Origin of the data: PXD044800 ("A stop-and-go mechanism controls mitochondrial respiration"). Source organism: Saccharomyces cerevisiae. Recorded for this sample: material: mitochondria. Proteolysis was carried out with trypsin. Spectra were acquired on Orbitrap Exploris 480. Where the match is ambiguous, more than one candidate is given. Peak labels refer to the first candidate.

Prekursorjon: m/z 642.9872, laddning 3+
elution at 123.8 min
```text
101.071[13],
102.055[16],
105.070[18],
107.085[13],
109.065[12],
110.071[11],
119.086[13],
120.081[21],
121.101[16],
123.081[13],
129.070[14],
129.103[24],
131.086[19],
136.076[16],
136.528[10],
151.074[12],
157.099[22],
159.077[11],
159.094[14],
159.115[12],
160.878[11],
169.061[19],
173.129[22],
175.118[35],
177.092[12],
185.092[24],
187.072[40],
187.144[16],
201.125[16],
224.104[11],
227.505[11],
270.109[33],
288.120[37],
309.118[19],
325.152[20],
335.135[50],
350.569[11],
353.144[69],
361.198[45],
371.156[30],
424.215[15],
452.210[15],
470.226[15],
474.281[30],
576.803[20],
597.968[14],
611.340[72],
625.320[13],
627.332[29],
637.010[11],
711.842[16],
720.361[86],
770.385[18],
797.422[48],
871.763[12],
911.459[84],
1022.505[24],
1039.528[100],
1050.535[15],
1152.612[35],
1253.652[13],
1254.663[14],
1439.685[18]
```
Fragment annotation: y7 (1039.53) | y11^2 (720.36) | y6 (911.46) | y4 (611.34) | y5 (797.42) | y2 (361.20) | b2 (187.07) | b3 (288.12) | y8 (1152.61) | y1 (175.12) | b3-18 (270.11) | b4-18 (371.16) | y3 (474.28) | y9^2 (627.33) | y7-17 (1022.51) | internal TV-28 (173.13) | y8^2 (576.80) | b2-18 (169.06) | internal TV (201.13) | a1 (102.06) | y11-17^2 (711.84) | b5-18 (470.23) | y9 M+1 (1254.66) | immonium W (159.09) | immonium Q (101.07) | y9 (1253.65) | a2 (159.08) | immonium H (110.07)
Assignment: EGTTVGETIQNWHLWR
Confidence: almost certain, 99%
Also possible: none close
Chemical formula: C86H127N25O26; Error: +0.7 ppm; Intensity explained: 60%; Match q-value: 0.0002; Observed mass: 1925.940 Da; Order taken from the database: E1-G2, T4-V5, G6-E7